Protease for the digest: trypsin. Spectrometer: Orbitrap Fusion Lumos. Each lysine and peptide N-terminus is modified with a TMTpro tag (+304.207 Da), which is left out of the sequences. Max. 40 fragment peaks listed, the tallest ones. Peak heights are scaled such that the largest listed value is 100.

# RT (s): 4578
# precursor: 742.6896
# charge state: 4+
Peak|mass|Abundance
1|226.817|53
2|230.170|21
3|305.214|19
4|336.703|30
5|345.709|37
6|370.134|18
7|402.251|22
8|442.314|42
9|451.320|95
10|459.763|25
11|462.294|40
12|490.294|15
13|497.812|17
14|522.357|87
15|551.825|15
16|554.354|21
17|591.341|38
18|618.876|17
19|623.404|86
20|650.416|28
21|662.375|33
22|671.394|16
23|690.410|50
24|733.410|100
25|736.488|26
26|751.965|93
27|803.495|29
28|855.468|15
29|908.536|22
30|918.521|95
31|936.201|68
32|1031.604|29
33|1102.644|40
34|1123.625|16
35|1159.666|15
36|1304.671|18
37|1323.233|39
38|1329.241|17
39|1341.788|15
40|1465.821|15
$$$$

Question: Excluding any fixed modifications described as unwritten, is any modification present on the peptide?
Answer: No reportable modification.

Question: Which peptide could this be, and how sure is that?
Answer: AKDALENDPFFLDKK, probability 99%

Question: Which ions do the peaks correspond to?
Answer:
305.214,intact tag
442.314,y2^2
451.320,y1
462.294,b3^2
497.812,b4^2
554.354,b5^2
618.876,b6^2
733.410,b8^2
751.965,y7^2
855.468,b10^2
1465.821,b8
Looks chimeric with: GQTVLDLAGGTGDLTAK [z=3] - b2 490.294, y2 522.357, b3 591.341, y3 623.404, b4 690.410, y4 736.488, b5 803.495, y6 908.536, b6 918.521, b7 1031.604, b8 1102.644, y9 1123.625, b9 1159.666